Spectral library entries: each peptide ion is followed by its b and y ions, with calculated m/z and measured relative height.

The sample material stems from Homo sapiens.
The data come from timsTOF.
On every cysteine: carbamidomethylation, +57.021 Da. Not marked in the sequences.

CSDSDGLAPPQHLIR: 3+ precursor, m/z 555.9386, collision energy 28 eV
288.20:30 <y2>
363.10:53 <b3>
382.23:50 <y6++>
401.29:31 <y3>
430.76:73 <y7++>
466.28:63 <y8++>
538.35:18 <y4>
551.33:50 <y10++>
622.18:65 <b6>
666.40:27 <y5>
709.87:75 <y13++>
735.26:20 <b7>
753.39:34 <y14++>
763.46:85 <y6>
806.30:22 <b8>
860.51:100 <y7>
931.55:15 <y8>
1044.63:24 <y9>

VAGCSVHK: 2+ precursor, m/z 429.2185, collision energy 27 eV
228.13:50 <b3>
284.17:86 <y2>
383.24:69 <y3>
470.27:65 <y4>
630.30:70 <y5>
687.32:88 <y6>
711.32:50 <b7>
758.36:100 <y7>

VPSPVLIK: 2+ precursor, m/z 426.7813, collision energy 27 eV
197.13:32 <b2>
260.20:29 <y2>
284.16:22 <b3>
381.21:38 <b4>
472.35:28 <y4>
480.28:22 <b5>
569.40:100 <y5>
593.37:34 <b6>
656.43:45 <y6>
753.49:31 <y7>

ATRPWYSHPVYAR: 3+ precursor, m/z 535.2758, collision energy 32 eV
303.17:28 <y5++>
371.70:37 <y6++>
388.20:67 <b6++>
409.22:26 <y3>
496.75:38 <y8++>
500.24:33 <b8++>
508.29:51 <y4>
605.34:100 <y5>
612.33:40 <b5>
638.32:36 <y10++>
742.40:32 <y6>
766.89:39 <y12++>
775.39:59 <b6>
829.43:36 <y7>
862.42:24 <b7>
999.48:30 <b8>

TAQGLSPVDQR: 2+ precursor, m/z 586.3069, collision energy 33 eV
301.15:43 <b3>
303.18:100 <y2>
358.17:73 <b4>
418.20:33 <y3>
517.27:12 <y4>
614.33:99 <y5>
701.36:29 <y6>
814.44:13 <y7>
869.44:37 <b9>
871.46:66 <y8>
997.49:26 <b10>
999.52:45 <y9>

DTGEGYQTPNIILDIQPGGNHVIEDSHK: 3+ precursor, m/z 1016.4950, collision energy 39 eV
623.23:80 <b6>
645.32:100 <y12++>
709.34:90 <y13++>
751.29:48 <b7>
765.89:78 <y14++>
823.40:97 <y15++>
852.34:79 <b8>
879.94:76 <y16++>
936.48:96 <y17++>
1098.57:50 <y20++>
1149.10:89 <y21++>
1176.52:98 <b11>
1213.13:43 <y22++>
1289.60:21 <b12>

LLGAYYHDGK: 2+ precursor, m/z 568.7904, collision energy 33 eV
355.23:80 <b4>
456.22:73 <y4>
619.28:48 <y5>
782.35:83 <y6>
910.41:100 <y8>
933.45:94 <b8>
1023.49:98 <y9>

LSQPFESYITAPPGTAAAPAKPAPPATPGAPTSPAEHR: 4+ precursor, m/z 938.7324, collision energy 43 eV
329.18:27 <b3>
426.23:76 <b4>
447.73:50 <y8++>
512.26:27 <y4>
560.28:36 <y11++>
573.30:33 <b5>
609.31:28 <y5>
610.80:54 <y12++>
696.34:31 <y6>
702.35:18 <b6>
743.38:37 <y15++>
789.38:32 <b7>
797.39:37 <y7>
827.42:65 <y17++>
891.47:42 <y18++>
894.44:100 <y8>
965.48:34 <y9>
975.51:41 <y20++>
1011.03:43 <y21++>
1022.50:39 <y10>
1046.55:23 <y22++>
1065.53:31 <b9>
1082.07:68 <y23++>
1119.55:26 <y11>
1209.63:32 <y26++>
1220.60:28 <y12>
1258.16:28 <y27++>
1293.67:40 <y28++>

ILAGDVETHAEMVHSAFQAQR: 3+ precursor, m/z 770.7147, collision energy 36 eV
374.21:87 <y3>
470.26:78 <b5>
472.74:89 <y8++>
569.33:43 <b6>
649.34:40 <y5>
652.31:73 <y11++>
698.37:89 <b7>
720.38:41 <y6>
756.36:47 <y13++>
806.89:100 <y14++>
807.41:26 <y7>
871.41:64 <y15++>
920.94:100 <y16++>
944.47:77 <y8>
978.46:54 <y17++>
1006.97:82 <y18++>
1042.48:64 <y19++>
1043.54:36 <y9>
1099.03:68 <y20++>
1136.56:32 <b11>
1374.66:9 <y12>